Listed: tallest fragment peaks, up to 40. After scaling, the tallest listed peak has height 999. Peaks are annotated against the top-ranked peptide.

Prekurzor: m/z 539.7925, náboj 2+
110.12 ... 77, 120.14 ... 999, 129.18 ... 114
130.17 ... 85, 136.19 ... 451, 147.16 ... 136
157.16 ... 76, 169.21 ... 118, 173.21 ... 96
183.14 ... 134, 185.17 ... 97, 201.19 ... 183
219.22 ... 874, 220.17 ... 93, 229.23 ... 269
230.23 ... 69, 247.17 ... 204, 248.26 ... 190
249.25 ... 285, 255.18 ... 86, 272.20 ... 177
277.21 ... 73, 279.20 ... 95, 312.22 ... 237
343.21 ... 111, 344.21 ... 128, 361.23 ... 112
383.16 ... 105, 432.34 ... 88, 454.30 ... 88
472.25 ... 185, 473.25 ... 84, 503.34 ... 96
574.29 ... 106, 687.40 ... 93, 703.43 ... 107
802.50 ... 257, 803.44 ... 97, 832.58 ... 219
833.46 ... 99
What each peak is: 147.16 is y1 +K, 361.23 is y3 +IT, 432.34 is y4 +A, 503.34 is y5 +A, 703.43 is y7 +AE, 832.58 is y8 +E, 247.17 is b2 +FV, 129.18 is y1-H2O, 344.21 is y3-NH3, 229.23 is b2-H2O, 219.22 is a2, 343.21 is y3-H2O or y7-H2O++, 833.46 is y8 isotope
First choice: FVEAEAAITK
Confidence: 0.99
Other candidates: nothing close
PTMs: none; Monoisotopic mass: 1077.5706 Da; Explained intensity: 36%; Backbone bonds with an ion: 6 of 9; Taxon: Apis mellifera; Observed mass: 1077.570 Da; Specificity: one end was not made by the enzyme; Order taken from the database: F1-V2, A4-E5, I8-T9

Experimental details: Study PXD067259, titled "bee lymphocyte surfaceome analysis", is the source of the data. Taxon: Apis mellifera. The sample: material: hemocytes; extract: cell-surface tryptic shaving peptides. Peptides were produced with trypsin as the protease. The measurements used Orbitrap Exploris 240 as the mass spectrometer and HCD for fragmentation. Fragments were measured at unit resolution, so match them within 0.5 m/z.